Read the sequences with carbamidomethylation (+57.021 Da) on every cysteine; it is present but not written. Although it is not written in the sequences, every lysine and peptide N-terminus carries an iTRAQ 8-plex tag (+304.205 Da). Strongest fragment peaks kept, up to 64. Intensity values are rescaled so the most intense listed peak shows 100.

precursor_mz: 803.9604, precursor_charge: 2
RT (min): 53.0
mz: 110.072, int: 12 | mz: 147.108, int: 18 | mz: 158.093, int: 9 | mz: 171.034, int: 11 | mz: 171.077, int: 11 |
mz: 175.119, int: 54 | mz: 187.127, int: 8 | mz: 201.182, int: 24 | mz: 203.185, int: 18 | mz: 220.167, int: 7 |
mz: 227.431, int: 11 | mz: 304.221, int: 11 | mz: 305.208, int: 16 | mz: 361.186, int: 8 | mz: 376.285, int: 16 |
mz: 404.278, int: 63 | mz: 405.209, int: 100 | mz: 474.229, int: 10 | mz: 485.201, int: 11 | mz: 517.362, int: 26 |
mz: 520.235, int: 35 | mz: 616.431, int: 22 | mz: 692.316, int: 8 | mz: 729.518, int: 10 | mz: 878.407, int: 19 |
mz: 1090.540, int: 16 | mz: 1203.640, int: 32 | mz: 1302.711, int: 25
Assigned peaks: 158.093 is y1-NH3 | 175.119 is y1 | 376.285 is a1 | 404.278 is b1 | 405.209 is y3 | 517.362 is b2 | 520.235 is y4 | 616.431 is b3 | 692.316 is y6 | 729.518 is b4 | 878.407 is y7 | 1090.540 is y9 | 1203.640 is y10
Call: VIVLWTAN[Deamidated]TER
Chance of being right: 99%
Other candidates: none
Formula: C66[13C]7H119N18[15N]O21; Error: +1.8 ppm; Matched intensity: 67%; Bond coverage: 8 of 10; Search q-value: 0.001; Protein: Inositol-3-phosphate synthase 1 (ISYNA1, A0A452FRH9); Organism: Capra hircus; Precursor neutral mass: 1605.906 Da; Order not shown by the fragments: T6-A7, T9-E10

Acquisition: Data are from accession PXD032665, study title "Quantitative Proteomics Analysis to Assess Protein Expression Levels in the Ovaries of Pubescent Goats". This one is from Capra hircus. Ovarian proteins extracted, trypsin digested, iTRAQ labelled and pooled; Easy-nLC 1200 C18 nano-LC (60 min gradient) coupled to Orbitrap Exploris 480, nano-ESI positive, data-dependent acquisition with HCD. Recorded for this sample: strain: Anhui white goat; material: ovary; itraq mix: prepubertal and pubertal ovaries. Digestion: trypsin.